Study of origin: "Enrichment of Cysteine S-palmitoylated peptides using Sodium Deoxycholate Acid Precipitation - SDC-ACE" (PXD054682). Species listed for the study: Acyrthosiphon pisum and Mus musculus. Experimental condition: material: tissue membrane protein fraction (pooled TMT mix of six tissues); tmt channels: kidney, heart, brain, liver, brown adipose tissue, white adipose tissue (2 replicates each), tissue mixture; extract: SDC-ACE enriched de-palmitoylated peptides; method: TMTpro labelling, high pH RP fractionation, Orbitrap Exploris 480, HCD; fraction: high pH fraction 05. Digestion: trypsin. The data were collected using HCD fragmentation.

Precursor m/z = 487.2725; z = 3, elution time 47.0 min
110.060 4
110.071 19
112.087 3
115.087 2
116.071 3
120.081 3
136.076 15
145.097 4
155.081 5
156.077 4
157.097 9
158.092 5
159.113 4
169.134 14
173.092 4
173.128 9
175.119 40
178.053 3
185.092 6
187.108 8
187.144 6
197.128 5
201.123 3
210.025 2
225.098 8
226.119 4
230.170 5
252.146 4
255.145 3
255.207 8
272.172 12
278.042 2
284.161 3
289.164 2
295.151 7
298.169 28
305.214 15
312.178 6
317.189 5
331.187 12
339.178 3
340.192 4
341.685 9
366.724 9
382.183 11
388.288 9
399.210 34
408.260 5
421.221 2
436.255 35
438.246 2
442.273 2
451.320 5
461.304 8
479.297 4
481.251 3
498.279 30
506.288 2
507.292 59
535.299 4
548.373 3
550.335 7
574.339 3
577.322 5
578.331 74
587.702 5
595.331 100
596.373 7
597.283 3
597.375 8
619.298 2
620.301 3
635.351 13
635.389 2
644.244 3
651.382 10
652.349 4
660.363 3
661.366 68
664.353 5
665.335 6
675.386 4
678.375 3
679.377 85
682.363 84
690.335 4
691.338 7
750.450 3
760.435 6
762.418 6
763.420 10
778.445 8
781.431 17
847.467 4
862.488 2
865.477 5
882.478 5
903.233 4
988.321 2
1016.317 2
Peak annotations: 175.12 (y1), 312.18 (y2), 399.21 (y3), 498.28 (y4), 595.33 (y5), 298.17 (y5²⁺), 682.36 (y6), 341.69 (y6²⁺), 781.43 (y7), 882.48 (y8), 436.26 (b1), 507.29 (b2), 578.33 (b3), 679.38 (b4), 778.45 (b5), 865.48 (b6), 158.09 (y1-NH3), 295.15 (y2-NH3), 382.18 (y3-NH3), 481.25 (y4-NH3), 577.32 (y5-H2O), 289.16 (y5-H2O²⁺), 664.35 (y6-H2O), 665.34 (y6-NH3), 763.42 (y7-H2O), 661.37 (b4-H2O), 760.44 (b5-H2O), 847.47 (b6-H2O), 408.26 (a1), 479.30 (a2), 550.34 (a3), 651.38 (a4), 750.45 (a5), 145.10 (AT-CO internal), 155.08 (AT-H2O internal), 157.10 (SP-CO internal), 159.11 (VS-CO internal), 169.13 (PV-CO internal), 173.09 (AT internal), 173.13 (TV-CO internal), 185.09 (SP internal), 187.11 (VS internal), 197.13 (PV internal), 201.12 (TV internal), 225.10 (SH internal), 284.16 (VSP internal), 421.22 (PVSH internal), 110.07 (H immonium), 112.09 (R-NH3 immonium), 305.21 (intact tag)
Peptide call: [+304.2071]-MAATVSPVSHR
Match confidence: very high
Runners-up: none
Modifications: a TMTpro tag on the N-terminus | Intensity explained: 79% | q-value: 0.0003 | Precursor neutral mass: 1458.796 Da